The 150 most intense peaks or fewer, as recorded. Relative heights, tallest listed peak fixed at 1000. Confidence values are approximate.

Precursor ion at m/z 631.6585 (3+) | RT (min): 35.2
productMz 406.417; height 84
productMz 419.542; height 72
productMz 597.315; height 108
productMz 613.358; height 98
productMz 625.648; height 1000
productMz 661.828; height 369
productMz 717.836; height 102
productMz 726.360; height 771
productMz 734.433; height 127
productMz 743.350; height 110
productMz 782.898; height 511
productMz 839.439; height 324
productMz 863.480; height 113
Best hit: QSLLEEIEREFEAATK
Est. probability: 90%
Mods: none
Calculated monoisotopic mass: 1891.9527 Da
Matched intensity: 87%
Backbone bonds with an ion: 5 of 15
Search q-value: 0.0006
Precursor neutral mass: 1891.954 Da
Stretches of unproven order: Q1-S2, I7-K16
Fragment assignments: y10^2+ at 597.315 | y11^2+ at 661.828 | y12^2+ at 726.360 | y13^2+ at 782.898 | y14^2+ at 839.439 | y12-NH3^2+ at 717.836 | b12-H2O^2+ at 743.350 | p-H2O^3+ at 625.648

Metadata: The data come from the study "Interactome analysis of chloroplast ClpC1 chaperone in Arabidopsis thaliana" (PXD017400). The sample is from Arabidopsis thaliana. Sample details: material: rosette leaf, StrepTactin affinity eluate. Proteins were digested with trypsin. What were the spectra measured on? Q Exactive.